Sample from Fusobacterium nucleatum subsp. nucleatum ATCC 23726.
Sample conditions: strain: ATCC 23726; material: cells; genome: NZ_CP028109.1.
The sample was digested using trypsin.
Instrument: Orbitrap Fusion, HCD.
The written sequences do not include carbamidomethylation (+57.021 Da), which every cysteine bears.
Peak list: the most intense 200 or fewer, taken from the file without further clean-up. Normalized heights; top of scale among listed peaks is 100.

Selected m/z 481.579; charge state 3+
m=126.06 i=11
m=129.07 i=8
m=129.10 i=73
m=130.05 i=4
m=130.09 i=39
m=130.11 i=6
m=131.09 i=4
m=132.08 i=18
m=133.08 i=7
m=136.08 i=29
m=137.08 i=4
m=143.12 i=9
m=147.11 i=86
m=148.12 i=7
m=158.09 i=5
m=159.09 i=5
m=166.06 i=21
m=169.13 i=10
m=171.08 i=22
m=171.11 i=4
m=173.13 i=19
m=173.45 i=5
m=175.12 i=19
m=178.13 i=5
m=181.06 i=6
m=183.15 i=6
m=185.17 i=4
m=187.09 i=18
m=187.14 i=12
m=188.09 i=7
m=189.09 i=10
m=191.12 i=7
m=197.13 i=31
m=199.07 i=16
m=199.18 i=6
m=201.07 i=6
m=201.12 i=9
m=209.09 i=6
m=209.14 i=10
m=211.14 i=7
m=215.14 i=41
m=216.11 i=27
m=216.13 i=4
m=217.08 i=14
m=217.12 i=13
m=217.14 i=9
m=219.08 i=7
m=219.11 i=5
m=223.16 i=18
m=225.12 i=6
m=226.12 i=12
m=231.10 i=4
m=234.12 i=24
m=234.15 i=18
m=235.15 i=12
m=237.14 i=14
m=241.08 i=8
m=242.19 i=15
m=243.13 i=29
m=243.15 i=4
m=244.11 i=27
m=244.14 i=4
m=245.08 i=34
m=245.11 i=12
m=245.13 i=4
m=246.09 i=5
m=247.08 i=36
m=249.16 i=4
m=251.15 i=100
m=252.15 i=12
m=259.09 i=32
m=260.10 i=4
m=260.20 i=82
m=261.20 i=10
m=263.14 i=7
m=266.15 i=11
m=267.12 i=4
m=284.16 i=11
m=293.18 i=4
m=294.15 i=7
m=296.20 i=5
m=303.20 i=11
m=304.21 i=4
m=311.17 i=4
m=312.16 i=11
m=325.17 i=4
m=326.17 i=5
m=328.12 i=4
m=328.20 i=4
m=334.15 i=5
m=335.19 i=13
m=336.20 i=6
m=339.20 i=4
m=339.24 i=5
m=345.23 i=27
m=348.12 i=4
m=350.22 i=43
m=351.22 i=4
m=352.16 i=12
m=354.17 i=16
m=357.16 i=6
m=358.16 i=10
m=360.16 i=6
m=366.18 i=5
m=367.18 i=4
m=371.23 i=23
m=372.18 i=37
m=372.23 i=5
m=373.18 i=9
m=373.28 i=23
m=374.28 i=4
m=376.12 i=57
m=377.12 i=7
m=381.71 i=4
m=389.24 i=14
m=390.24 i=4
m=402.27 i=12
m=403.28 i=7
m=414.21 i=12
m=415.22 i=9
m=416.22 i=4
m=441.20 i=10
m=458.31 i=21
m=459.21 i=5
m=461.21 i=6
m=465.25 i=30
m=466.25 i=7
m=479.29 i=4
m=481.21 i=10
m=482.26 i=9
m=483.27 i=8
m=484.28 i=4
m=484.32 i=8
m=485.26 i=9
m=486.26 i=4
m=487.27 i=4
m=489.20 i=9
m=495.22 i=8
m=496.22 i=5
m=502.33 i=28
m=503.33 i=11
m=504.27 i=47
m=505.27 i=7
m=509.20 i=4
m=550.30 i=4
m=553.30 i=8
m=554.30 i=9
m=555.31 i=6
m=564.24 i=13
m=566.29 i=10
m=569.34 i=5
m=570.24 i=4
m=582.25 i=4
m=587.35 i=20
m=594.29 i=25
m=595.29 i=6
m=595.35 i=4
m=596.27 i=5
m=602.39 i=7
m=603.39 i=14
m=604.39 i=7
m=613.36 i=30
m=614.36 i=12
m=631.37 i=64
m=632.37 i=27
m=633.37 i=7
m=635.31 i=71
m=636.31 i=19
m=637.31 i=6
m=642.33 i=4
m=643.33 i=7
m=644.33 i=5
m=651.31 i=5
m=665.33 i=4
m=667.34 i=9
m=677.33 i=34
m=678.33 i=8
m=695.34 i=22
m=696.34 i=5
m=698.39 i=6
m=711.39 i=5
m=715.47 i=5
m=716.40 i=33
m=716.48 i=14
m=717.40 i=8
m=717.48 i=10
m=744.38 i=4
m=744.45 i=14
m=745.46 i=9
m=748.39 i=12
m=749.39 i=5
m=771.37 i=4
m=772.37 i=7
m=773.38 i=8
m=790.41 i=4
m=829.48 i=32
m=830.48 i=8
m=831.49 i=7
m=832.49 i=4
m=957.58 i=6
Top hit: LHVDETLMDELK
Confidence in the match: almost certain, 99%
Competing matches: none
Mods: none; Elemental formula: C62H103N15O22S; Calculated mass: 1441.7123 Da; Intensity explained: 37%; Taxon: Fusobacterium nucleatum; Residues the ladder does not order: none
Ions assigned: 129.10 -> y1-18; 130.09 -> y1-17; 130.11 -> y1-18 isotope; 131.09 -> y1-17 isotope; 147.11 -> y1; 148.12 -> y1 isotope; 223.16 -> a2; 242.19 -> y2-18; 251.15 -> b2; 252.15 -> b2 isotope; 260.20 -> y2; 261.20 -> y2 isotope; 350.22 -> b3; 351.22 -> b3 isotope; 352.16 -> internal-HVD; 358.16 -> internal-DEL; 360.16 -> internal-LMD; 371.23 -> y3-18; 372.23 -> y3-18 isotope; 376.12 -> internal-MDE; 377.12 -> internal-MDE isotope; 389.24 -> y3; 390.24 -> y3 isotope; 459.21 -> internal-DETL; 461.21 -> internal-TLMD; 465.25 -> b4; 466.25 -> b4 isotope; 481.21 -> internal-HVDE; 486.26 -> y4-18; 489.20 -> internal-LMDE; 504.27 -> y4; 505.27 -> y4 isotope; 566.29 -> a5; 594.29 -> b5; 595.29 -> b5 isotope; 635.31 -> y5; 636.31 -> y5 isotope; 637.31 -> y5 2nd isotope; 665.33 -> y11^2; 667.34 -> a6; 677.33 -> b6-18; 678.33 -> b6-18 isotope; 695.34 -> b6; 696.34 -> b6 isotope; 748.39 -> y6; 749.39 -> y6 isotope; 790.41 -> b7-18
Another precursor seems to contribute: EIMNKLEELGIR/3 at m/z 482.27, with 175.12 -> y1; 243.13 -> b2; 345.23 -> y3; 458.31 -> y4; 587.35 -> y5; 716.40 -> y6; 829.48 -> y7; 957.58 -> y8